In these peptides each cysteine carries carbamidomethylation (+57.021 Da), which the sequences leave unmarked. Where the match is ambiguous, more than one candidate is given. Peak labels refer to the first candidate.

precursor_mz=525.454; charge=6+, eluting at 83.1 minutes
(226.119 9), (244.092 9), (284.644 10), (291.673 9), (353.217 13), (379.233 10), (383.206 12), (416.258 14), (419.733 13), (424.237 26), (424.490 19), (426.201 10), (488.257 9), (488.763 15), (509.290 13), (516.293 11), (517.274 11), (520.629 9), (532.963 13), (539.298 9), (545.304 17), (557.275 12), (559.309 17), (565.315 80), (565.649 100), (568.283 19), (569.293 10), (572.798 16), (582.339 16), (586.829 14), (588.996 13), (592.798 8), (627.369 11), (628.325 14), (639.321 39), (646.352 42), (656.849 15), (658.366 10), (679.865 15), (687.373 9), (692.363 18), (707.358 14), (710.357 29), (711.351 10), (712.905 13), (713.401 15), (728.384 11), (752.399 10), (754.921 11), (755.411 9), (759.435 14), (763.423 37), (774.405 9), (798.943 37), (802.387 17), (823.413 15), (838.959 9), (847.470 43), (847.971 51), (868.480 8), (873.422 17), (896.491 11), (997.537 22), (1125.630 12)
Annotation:
b5²⁺: 291.673
b4-NH3: 379.233
internal PVW: 383.206
y3: 416.258
y13³⁺: 509.290
y14³⁺: 532.963
y4: 545.304
y15³⁺: 565.315
y15³⁺+i: 565.649
b10²⁺: 572.798
b5: 582.339
y16³⁺: 588.996
y10²⁺: 627.369
y5: 646.352
b12²⁺: 656.849
b13²⁺: 692.363
y12²⁺: 712.905
y12²⁺+i: 713.401
b6-NH3: 728.384
y13-NH3²⁺: 754.921
y6: 759.435
y13²⁺: 763.423
y14²⁺: 798.943
y15-NH3²⁺: 838.959
y15²⁺: 847.470
y15²⁺+i: 847.971
y7: 896.491
y8: 997.537
y9: 1125.630
Match: AKPVWYAGRDPAAAPATGNKKTHLTELQR
Reliability: secure
Modified residues: none | Molecular formula: C140H223N43O40 | Monoisotopic mass: 3146.6737 Da | Intensity explained: 59% | Cleavages seen: 16 of 28 | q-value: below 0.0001 | Precursor neutral mass: 3146.680 Da | Residues whose order the peaks leave open: A1-W5, Y6-D10, P11-A12, G18-N19, L27-R29

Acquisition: The study's record names Homo sapiens and Mus musculus. Proteolysis: trypsin. The instrument in this experiment was Q Exactive.